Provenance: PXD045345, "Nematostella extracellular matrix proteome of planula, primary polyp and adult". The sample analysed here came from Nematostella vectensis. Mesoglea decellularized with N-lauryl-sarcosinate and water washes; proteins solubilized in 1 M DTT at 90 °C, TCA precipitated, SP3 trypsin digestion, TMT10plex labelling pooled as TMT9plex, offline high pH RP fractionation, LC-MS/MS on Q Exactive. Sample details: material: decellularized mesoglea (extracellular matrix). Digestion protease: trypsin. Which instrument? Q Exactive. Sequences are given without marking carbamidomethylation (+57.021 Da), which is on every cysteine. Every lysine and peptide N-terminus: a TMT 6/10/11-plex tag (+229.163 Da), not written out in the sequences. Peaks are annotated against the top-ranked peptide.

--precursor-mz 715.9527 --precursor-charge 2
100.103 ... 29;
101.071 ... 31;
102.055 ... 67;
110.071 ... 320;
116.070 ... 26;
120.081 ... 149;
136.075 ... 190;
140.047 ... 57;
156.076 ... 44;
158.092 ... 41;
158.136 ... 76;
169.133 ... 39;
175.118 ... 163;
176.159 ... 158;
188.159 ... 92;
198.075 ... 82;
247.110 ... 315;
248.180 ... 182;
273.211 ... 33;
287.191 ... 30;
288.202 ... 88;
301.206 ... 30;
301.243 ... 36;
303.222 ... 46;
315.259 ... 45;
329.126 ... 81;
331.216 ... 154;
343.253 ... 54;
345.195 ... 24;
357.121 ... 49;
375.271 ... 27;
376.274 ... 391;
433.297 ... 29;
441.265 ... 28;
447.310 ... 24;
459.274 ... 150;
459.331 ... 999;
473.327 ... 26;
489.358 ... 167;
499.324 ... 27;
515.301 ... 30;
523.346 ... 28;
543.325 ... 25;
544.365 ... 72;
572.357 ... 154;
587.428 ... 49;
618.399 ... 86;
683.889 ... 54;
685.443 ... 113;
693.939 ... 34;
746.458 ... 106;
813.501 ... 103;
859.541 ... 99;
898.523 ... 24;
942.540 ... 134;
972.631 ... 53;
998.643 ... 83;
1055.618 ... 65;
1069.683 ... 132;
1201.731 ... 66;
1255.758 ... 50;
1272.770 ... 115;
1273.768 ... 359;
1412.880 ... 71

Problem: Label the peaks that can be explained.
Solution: 376.274 y1; 489.358 y2; 572.357 b3; 331.216 b1; 459.274 b2; 942.540 b6; 685.443 b4; 746.458 y4; 813.501 b5; 859.541 y5; 618.399 y3; 544.365 a3; 102.055 imm. E; 1055.618 b7; 972.631 y6; 303.222 a1; 101.071 imm. Q; 441.265 b2-H2O

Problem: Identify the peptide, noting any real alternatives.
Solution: TQLLQELK (0.99)